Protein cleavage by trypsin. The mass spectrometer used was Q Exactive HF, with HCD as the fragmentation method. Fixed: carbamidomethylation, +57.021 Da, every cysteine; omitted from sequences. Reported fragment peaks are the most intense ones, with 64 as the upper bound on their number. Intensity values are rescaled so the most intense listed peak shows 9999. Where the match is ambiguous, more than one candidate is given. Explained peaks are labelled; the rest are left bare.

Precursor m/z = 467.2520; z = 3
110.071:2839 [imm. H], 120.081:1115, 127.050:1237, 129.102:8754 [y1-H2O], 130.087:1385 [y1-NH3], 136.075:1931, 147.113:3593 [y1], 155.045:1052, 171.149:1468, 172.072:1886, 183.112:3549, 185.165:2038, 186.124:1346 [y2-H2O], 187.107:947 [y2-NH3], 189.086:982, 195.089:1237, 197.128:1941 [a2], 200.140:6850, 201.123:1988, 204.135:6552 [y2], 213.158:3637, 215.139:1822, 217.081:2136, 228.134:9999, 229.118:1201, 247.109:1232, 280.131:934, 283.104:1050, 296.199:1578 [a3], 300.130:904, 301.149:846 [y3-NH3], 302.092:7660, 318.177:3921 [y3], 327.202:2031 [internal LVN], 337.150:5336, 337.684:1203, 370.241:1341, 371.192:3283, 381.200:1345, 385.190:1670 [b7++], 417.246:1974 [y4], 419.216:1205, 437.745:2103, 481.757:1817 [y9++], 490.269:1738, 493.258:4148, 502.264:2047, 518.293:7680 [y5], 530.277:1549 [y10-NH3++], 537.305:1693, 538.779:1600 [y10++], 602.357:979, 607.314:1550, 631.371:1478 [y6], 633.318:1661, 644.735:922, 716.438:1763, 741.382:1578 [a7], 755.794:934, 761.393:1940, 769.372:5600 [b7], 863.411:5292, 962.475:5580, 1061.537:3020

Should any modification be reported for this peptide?
Yes, the peptide bears cyclisation to pyroglutamate on the N-terminus.

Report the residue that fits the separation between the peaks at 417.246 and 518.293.
The interval measures 101.047 and matches threonine (T), residue mass 101.048.

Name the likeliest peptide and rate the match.
(-17.03)-QLVNHGHITVNGK
Probability correct: 99%

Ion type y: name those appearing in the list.
y1, y2, y3, y4, y5, y6, y9 and y10.

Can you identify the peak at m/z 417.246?
The signal at m/z 417.246 is annotated y4: the last 4 residues (VNGK), charge 1+.

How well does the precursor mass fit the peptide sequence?
The m/z calculates to 467.2529, so the error is -1.9 ppm.